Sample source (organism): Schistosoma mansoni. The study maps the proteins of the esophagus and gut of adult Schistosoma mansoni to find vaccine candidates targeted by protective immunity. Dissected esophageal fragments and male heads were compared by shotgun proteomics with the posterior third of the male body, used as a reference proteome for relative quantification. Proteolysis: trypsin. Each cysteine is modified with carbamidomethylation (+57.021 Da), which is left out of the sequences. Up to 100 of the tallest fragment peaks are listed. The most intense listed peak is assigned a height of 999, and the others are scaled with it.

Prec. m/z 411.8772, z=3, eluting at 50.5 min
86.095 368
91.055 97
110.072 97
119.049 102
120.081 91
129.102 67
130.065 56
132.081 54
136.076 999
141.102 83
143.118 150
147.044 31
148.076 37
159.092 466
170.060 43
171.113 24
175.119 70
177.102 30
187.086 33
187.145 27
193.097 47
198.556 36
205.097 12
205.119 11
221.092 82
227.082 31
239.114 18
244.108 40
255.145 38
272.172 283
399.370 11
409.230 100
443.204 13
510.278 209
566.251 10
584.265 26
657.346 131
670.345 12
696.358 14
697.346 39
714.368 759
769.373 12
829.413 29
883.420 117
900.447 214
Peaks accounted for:
- imm L/I, 86.095
- imm H, 110.072
- imm F, 120.081
- imm Y, 136.076
- int(GL-CO), 143.118
- imm W, 159.092
- int(GL), 171.113
- y1, 175.119
- int(GF-CO), 177.102
- a2, 193.097
- int(GF), 205.097
- y3^2, 205.119
- b2, 221.092
- int(TH), 239.114
- int(WG), 244.108
- y2-NH3, 255.145
- y2, 272.172
- y3, 409.230
- int(GFTH), 443.204
- y4, 510.278
- y5, 657.346
- y6-H2O, 696.358
- y6-NH3, 697.346
- y6, 714.368
- y7-NH3, 883.420
- y7, 900.447
Possible identities:
- YGLWGFTHPR (99%)
Modified residues: none; Molecular formula: C60H80N16O13; Mass error: +0.6 ppm; Protein match: Cytochrome c oxidase subunit 6A1, mitochondrial (G4VFB1); Protein positions: 15-24; Taxon: Schistosoma mansoni; Neutral mass: 1232.610 Da; Cleavage: one end was not made by the enzyme; Residues whose order the peaks leave open: Y1-G2